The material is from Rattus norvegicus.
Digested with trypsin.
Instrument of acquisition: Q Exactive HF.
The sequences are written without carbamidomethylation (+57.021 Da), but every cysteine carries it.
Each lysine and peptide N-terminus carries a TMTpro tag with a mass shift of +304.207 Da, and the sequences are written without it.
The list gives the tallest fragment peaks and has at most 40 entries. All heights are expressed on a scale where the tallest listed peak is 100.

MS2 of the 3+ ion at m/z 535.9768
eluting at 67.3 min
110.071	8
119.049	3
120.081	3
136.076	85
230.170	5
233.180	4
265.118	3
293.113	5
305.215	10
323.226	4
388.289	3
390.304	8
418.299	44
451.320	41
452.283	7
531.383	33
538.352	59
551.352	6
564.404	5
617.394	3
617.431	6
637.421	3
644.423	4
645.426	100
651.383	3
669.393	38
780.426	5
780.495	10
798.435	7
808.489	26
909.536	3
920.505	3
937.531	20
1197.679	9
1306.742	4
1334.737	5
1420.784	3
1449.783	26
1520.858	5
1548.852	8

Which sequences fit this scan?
{"LINYEMSK": "99%"}

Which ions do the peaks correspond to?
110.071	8 unassigned
119.049	3 unassigned
120.081	3 unassigned
136.076	85 imm(Y)
230.170	5 unassigned
233.180	4 unassigned
265.118	3 internal-YE-CO
293.113	5 internal-YE
305.215	10 intact tag
323.226	4 unassigned
388.289	3 unassigned
390.304	8 a1
418.299	44 b1
451.320	41 y1
452.283	7 unassigned
531.383	33 b2
538.352	59 y2
551.352	6 unassigned
564.404	5 unassigned
617.394	3 unassigned
617.431	6 a3
637.421	3 unassigned
644.423	4 unassigned
645.426	100 b3
651.383	3 y3-H2O
669.393	38 y3
780.426	5 y4-H2O
780.495	10 a4
798.435	7 y4
808.489	26 b4
909.536	3 a5
920.505	3 b5-NH3
937.531	20 b5
1197.679	9 unassigned
1306.742	4 unassigned
1334.737	5 unassigned
1420.784	3 unassigned
1449.783	26 unassigned
1520.858	5 unassigned
1548.852	8 unassigned

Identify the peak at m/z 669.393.
m/z 669.393, ion y3, the last 3 residues (MSK), charge 1+.

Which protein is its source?
Mitochondrial pyruvate carrier 1 (Mpc1, P63031), residues 98 to 105 (shared; other genes: 1).